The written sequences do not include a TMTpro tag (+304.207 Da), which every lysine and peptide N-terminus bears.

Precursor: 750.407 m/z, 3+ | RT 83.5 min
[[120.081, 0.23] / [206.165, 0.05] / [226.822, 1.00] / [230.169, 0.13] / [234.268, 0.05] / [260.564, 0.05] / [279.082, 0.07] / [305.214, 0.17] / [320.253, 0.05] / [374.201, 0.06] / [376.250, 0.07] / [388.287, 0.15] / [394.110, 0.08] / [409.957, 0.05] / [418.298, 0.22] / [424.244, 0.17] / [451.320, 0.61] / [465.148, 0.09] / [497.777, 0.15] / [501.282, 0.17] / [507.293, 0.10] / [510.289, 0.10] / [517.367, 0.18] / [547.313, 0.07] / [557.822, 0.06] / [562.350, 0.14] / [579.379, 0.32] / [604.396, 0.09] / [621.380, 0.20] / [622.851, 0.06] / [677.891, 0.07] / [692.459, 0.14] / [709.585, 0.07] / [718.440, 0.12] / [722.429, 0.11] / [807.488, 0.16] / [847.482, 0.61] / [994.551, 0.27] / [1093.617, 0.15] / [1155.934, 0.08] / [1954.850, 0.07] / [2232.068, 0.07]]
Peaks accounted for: {"451.320": "y1", "579.379": "y2", "692.459": "y3", "807.488": "y4", "418.298": "b1", "517.367": "b2", "604.396": "b3", "718.440": "b4", "847.482": "b5", "994.551": "b6", "1093.617": "b7", "562.350": "y2-NH3", "279.082": "internal M(ox)M", "394.110": "internal M(ox)MD", "465.148": "internal AM(ox)MD", "120.081": "imm F", "305.214": "whole tag"}
Top hit: LVSNEFVAM(ox)MDLQK [weak]; LVSNEFVAMM(ox)DLQK [weak]

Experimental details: Proteins were cut into peptides with trypsin. What were the spectra measured on? Orbitrap Fusion Lumos.